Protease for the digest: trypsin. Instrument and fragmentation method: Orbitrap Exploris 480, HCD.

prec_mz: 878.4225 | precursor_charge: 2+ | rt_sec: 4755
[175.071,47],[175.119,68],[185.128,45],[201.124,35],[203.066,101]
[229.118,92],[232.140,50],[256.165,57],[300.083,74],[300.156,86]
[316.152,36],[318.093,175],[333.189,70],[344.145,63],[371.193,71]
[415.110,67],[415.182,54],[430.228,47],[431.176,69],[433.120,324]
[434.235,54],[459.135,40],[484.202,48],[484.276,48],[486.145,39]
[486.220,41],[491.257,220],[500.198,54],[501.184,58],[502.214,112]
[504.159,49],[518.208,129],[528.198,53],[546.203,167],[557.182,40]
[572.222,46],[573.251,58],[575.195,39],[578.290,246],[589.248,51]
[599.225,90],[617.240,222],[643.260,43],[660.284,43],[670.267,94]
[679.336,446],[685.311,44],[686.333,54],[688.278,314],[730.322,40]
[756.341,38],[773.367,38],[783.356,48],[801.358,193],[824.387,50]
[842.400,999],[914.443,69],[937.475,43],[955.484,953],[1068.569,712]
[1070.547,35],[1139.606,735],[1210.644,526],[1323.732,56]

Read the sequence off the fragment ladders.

Neutral mass 1754.830 Da (precursor m/z 878.4225, 2+).

y ladder, starting at 19.018 for water plus a proton, read from the C-terminus:
y1 175.119: +156.101 = R
y2 232.140: +57.021 = G
y3 333.189: +101.049 = T
y4 434.235: +101.046 = T
y5 491.257: +57.022 = G
y6 578.290: +87.033 = S
y7 679.336: +101.046 = T
y8 842.400: +163.064 = Y
y9 955.484: +113.084 = L/I
y10 1068.569: +113.085 = L/I
y11 1139.606: +71.037 = A
y12 1210.644: +71.038 = A
y13 1323.732: +113.088 = L/I
From the last y ion to the intact peptide (MH+): 432.11 = a stretch that the mass alone does not identify

b ladder, starting at 1.007 for a proton, read from the N-terminus:
b2 203.066: +202.059 = possibly A + M, or C + V, or D + S (order not shown)
b3 318.093: +115.027 = D
b4 433.120: +115.027 = D
b5 546.203: +113.083 = L/I
b6 617.240: +71.037 = A
b7 688.278: +71.038 = A
b8 801.358: +113.080 = L/I
b9 914.443: +113.085 = L/I

Reading, N- to C-terminus: <gap 202.059>DDLAALLYTSGTTGR (unresolved stretches are given as masses). L stands for leucine or isoleucine, which have the same mass.

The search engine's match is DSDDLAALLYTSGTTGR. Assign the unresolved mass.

DS accounts for the 202.059 gap (calc. 202.059).
Whole peptide: calculated 1754.832 Da, measured 1754.830.

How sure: high
Annotation:
a(2): 175.071
y(1): 175.119
LA internal: 185.128
DL-CO internal: 201.124
b(2): 203.066
DL internal: 229.118
y(2): 232.140
LAA internal: 256.165
b(3)-H2O: 300.083
DLA internal: 300.156
b(3): 318.093
y(3): 333.189
DDL internal: 344.145
DLAA internal: 371.193
b(4)-H2O: 415.110
DDLA internal: 415.182
SDDL internal: 431.176
b(4): 433.120
y(4): 434.235
y(5): 491.257
a(5): 518.208
b(5)-H2O: 528.198
b(5): 546.203
y(6): 578.290
a(6): 589.248
b(6)-H2O: 599.225
b(6): 617.240
a(7): 660.284
b(7)-H2O: 670.267
y(7): 679.336
b(7): 688.278
a(8): 773.367
b(8)-H2O: 783.356
b(8): 801.358
y(8)-H2O: 824.387
y(8): 842.400
b(9): 914.443
y(9)-H2O: 937.475
y(9): 955.484
y(10): 1068.569
y(11): 1139.606
y(12): 1210.644
y(13): 1323.732